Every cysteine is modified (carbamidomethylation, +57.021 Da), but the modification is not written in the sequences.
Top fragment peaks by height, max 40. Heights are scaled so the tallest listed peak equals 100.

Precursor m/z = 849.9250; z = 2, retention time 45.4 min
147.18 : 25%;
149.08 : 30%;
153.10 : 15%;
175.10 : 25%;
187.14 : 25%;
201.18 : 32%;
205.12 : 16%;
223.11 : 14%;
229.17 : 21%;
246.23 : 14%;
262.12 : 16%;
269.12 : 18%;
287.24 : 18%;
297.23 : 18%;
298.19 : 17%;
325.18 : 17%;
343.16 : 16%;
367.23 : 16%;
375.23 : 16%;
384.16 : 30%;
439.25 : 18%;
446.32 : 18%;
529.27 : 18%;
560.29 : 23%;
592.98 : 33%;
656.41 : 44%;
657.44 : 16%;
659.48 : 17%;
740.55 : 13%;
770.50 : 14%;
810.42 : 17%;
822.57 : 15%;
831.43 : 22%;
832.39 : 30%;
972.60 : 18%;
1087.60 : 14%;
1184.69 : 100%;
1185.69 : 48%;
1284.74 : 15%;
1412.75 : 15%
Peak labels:
mz,ion
147.18,y1
262.12,y2
269.12,b3-H2O
287.24,b3
367.23,b4-NH3
375.23,y3
384.16,b4
446.32,y4
592.98,y11(2+)
656.41,y6
657.44,y6 M+1
770.50,y7
810.42,b8-H2O
972.60,y9
1087.60,y10
1184.69,y11
1185.69,y11 M+1
1412.75,y13
First choice: ATNPMPDTTNPIAIDK
Chance of being right: 0.99
Formula: C72H119N19O26S
Theoretical neutral mass: 1697.8294 Da
Bond coverage: 11 of 15
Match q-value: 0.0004
Source protein: Uncharacterized protein (Tb11.02.4380, Q385B6)
Residues: 273-288
Species: Trypanosoma brucei
Observed mass: 1697.835 Da

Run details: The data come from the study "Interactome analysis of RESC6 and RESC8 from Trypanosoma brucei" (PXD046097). Species sampled: Trypanosoma brucei. The sample: strain: procyclic form 29-13; material: mitochondrial extract; extract: streptavidin pulldown of biotinylated proteins; genotype: parental (no TurboID). The proteins underwent trypsin digestion. Instrument = Orbitrap Fusion Lumos; fragmentation = HCD. Expect fragment mass errors of up to 0.5 m/z.